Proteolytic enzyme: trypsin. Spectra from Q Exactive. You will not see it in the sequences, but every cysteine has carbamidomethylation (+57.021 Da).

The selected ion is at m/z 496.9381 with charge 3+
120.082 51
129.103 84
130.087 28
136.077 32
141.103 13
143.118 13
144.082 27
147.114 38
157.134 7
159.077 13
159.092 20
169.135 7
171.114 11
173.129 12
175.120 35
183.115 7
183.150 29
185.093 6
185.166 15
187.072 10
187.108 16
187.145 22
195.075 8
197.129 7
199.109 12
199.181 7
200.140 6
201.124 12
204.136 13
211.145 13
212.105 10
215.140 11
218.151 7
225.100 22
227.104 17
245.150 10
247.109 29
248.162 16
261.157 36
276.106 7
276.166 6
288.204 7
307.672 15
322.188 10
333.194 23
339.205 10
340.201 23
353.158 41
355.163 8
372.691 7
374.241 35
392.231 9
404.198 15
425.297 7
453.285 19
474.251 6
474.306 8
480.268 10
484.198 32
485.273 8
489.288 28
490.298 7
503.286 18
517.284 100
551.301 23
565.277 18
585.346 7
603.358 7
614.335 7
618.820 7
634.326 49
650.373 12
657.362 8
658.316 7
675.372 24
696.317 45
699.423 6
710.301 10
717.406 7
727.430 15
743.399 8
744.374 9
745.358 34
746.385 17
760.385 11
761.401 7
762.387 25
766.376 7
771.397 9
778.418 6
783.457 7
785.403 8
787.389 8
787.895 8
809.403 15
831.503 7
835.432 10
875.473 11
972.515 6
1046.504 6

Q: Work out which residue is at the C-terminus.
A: The residue is lysine (K).

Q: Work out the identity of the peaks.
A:
- b5, 517.28
- y1-H2O, 129.10
- y6, 634.33
- y1, 147.11
- y3, 261.16
- y4, 374.24
- y7-NH3, 745.36
- y1-NH3, 130.09
- a5, 489.29
- y7, 762.39
- b4-CH4SO, 340.20
- b5-CH4SO, 453.29
- y5, 503.29
- y2-NH3, 187.11
- b4, 404.20
- b7, 727.43
- b6++, 307.67
- y2, 204.14
- y8, 875.47
- internal PLQ, 339.21
- y7-H2O, 744.37
- y5-H2O, 485.27
- b6, 614.34
- y7-H2O++, 372.69
- b2-NH3, 183.12
- b2, 200.14
- a7, 699.42
- y9, 972.52

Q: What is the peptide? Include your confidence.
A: KAGM[+15.9949]IPLQMELGGK - high, 99%